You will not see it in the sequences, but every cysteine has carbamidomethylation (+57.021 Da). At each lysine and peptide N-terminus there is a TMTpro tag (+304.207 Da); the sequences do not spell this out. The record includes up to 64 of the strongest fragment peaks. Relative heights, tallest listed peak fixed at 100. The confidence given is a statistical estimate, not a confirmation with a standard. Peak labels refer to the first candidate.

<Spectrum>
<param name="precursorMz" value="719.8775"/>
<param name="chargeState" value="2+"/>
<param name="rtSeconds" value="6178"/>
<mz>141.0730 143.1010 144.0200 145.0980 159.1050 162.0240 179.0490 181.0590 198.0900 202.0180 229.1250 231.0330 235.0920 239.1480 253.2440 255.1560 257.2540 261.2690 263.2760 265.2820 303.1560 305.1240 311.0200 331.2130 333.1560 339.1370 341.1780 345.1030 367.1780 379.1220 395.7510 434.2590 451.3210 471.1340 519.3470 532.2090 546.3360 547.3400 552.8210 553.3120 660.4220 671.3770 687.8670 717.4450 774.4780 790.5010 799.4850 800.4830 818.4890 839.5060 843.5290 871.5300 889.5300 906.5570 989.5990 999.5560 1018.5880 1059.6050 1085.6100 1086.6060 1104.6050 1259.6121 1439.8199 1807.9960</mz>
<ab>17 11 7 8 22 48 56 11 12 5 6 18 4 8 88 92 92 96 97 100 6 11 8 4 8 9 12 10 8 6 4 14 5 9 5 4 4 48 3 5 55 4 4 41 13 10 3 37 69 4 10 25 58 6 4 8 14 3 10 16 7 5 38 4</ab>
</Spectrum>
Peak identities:
179.05,y_1
434.26,b_1
547.34,b_2
660.42,b_3
717.45,b_4
818.49,b_5
889.53,b_6
1104.61,b_8
532.21,y_5-H2O
800.48,b_5-H2O
871.53,b_6-H2O
1086.61,b_8-H2O
519.35,a_2
790.50,a_5
Possible peptides:
1. EILGTAQSVGC, 0.99
Modified residues: only the fixed ones
Chemical formula: C54[13C]7H104N14[15N]2O21S
Monoisotopic mass: 1437.7458 Da
Cleavages seen: 8 of 10
Precursor neutral mass: 1437.740 Da
Termini: one end was not made by the enzyme
Order taken from the database: Q7-S8, V9-G10

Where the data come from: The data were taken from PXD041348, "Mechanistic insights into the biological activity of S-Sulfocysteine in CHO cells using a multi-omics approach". Organism of origin: Cricetulus griseus. Conditions of this sample: run type: fraction series; strain: CHO-K1 GS; material: cells; extract: tryptic peptides, high pH reversed-phase fraction; fraction: fraction 2. Proteins were cut into peptides with trypsin. Source instrument: timsTOF Pro.